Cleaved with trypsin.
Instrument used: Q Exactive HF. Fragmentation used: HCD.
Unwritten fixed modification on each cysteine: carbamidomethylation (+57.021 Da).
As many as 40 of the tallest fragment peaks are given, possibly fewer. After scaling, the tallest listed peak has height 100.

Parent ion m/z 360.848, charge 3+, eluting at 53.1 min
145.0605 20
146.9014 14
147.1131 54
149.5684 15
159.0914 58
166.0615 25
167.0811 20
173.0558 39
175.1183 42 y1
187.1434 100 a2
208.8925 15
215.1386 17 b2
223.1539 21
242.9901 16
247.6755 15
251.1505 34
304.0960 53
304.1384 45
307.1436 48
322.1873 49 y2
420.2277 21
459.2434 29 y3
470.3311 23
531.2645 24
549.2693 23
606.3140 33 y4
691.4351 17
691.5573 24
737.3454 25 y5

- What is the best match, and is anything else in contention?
  1. TIEMFHFR (confidence 99%)

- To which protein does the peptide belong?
  Acyl-coenzyme A thioesterase 11 (ACOT11, A0A3Q1M171), residues 293 to 300.